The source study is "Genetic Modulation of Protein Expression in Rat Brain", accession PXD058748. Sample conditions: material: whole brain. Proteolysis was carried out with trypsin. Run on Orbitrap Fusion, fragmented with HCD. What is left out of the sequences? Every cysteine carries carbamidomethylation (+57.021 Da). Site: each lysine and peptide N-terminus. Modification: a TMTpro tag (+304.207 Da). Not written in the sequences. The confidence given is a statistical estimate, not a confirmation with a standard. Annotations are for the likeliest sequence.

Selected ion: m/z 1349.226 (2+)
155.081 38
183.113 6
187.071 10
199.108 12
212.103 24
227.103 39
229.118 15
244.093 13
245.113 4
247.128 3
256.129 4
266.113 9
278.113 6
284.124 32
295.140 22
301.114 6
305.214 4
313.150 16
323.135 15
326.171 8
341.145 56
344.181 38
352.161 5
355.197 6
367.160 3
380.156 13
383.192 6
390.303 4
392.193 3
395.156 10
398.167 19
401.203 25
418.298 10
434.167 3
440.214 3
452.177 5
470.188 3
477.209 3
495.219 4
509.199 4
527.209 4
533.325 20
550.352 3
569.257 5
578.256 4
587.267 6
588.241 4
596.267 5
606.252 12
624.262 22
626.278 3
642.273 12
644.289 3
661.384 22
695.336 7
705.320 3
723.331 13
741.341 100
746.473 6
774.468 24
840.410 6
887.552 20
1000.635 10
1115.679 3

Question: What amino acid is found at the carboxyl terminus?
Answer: Valine [V].

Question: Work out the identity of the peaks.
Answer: int. PG 155.081, int. GE 187.071, int. PE-CO 199.108, int. PGG 212.103, int. PE 227.103, y2-H2O 229.118, int. DQ 244.093, y2 247.128, int. EGP-H2O 266.113, int. EGP 284.124, int. GGEG 301.114, cleaved tag 305.214, y3-H2O 326.171, int. PGGE 341.145, y3 344.181, y4-H2O 383.192, a1 390.303, int. PGGEG 398.167, y4 401.203, b1 418.298, int. PGGEGP 495.219, b2 533.325, y6-H2O 569.257, y6 587.267, y7-H2O 626.278, y7 644.289, b3 661.384, y8-H2O 723.331, y8 741.341, a4 746.473, b4 774.468, y9 840.410, b5 887.552, b6 1000.635

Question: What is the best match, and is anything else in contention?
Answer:
1. LDQILLNGNNITMLVPGGEGPEV - 0.99

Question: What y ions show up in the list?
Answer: y2, y3, y4, y6, y7, y8 and y9.